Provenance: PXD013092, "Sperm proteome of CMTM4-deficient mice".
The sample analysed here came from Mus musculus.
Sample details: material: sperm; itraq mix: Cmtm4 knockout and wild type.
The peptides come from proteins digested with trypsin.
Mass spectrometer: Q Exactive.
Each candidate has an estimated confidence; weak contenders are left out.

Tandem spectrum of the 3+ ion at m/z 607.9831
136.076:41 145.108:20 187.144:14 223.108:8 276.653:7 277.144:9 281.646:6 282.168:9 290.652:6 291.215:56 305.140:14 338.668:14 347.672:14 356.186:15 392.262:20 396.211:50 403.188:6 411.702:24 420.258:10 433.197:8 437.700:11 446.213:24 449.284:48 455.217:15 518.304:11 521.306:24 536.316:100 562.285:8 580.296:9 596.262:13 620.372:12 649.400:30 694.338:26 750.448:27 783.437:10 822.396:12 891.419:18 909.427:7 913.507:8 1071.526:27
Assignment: (+144.10)-HNPSNQSYTLSGTK(+144.10)
Conf.: 99%
Calculated monoisotopic mass: 1820.9261 Da | Mass error: +0.8 ppm | Intensity explained: 77% | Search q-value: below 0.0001 | Species: Mus musculus | Neutral mass: 1820.927 Da | Order not fixed by the main ion series: P3-S4
Assigned peaks: 536.316 = y4 | 291.215 = y1 | 396.211 = b2 | 449.284 = y3 | 136.076 = imm Y | 649.400 = y5 | 750.448 = y6 | 694.338 = b5 | 411.702 = b6^2 | 446.213 = b7-H2O^2 | 392.262 = y2 | 145.108 = whole tag | 891.419 = b7-H2O | 455.217 = b7^2 | 338.668 = b5-H2O^2 | 347.672 = b5^2 | 822.396 = b6 | 518.304 = y4-H2O | 282.168 = b1 | 580.296 = b4 | 562.285 = b4-H2O | 913.507 = y7 | 909.427 = b7 | 281.646 = b4-H2O^2 | 403.188 = b6-NH3^2 | 290.652 = b4^2